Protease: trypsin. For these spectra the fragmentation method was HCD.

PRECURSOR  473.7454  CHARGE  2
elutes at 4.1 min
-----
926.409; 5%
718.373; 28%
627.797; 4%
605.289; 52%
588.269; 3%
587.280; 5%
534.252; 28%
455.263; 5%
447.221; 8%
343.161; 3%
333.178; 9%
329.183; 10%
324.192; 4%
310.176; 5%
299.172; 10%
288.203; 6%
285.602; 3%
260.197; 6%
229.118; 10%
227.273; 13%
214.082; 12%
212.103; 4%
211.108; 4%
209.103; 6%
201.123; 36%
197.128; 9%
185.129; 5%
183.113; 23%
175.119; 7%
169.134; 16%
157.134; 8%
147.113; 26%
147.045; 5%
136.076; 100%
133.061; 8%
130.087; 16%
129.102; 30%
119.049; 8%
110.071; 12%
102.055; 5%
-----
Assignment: EVIASNGEK (0.99)
PTMs: none | Share of listed intensity explained: 50% | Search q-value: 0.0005 | Precursor neutral mass: 945.476 Da | Order not fixed by the main ion series: E1-V2, G7-E8
Interpreted peaks: 102.055 a1; 129.102 y1-H2O; 130.087 y1-NH3; 147.113 y1; 157.134 IA-CO internal; 185.129 IA internal; 201.123 a2; 211.108 b2-H2O; 229.118 b2; 324.192 b3-H2O; 333.178 y3; 447.221 y4; 534.252 y5; 587.280 y6-H2O; 588.269 y6-NH3; 605.289 y6; 718.373 y7